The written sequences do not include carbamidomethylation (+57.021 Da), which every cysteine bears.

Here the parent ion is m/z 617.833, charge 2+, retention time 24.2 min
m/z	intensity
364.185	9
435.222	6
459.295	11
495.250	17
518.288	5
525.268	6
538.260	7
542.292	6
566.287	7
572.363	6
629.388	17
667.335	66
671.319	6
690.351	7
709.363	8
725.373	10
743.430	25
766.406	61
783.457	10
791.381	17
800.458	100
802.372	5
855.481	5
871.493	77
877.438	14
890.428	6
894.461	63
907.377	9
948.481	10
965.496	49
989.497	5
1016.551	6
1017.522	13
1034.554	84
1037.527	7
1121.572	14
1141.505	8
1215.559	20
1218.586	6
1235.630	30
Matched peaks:
  459.295 y4
  572.363 y5
  629.388 y6
  743.430 y7
  800.458 y8
  871.493 y9
  1034.554 y10
  364.185 b3
  435.222 b4
  890.428 b9
  989.497 b10
  1017.522 y10-NH3
Plausible peptides:
1. SLYAGNGLNVVK (confidence 99%)
Elemental formula: C55H91N15O17 | Share of listed intensity explained: 43% | Bond coverage: 9 of 11 | From protein: Mitochondrial thiamine pyrophosphate carrier 1 (PDIGIT_LOCUS1100, A0A9W4U3G0) | Neutral mass: 1233.651 Da | Order not shown by the fragments: S1-L2, V11-K12

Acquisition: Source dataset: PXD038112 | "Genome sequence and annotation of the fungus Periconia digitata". Organism(s): Periconia digitata. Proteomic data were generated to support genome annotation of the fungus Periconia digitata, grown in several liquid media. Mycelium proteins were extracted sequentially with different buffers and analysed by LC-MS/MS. The sample: strain: Y3 (CNCM I-4278); material: mycelium. The sample was digested using trypsin. Run on timsTOF Pro.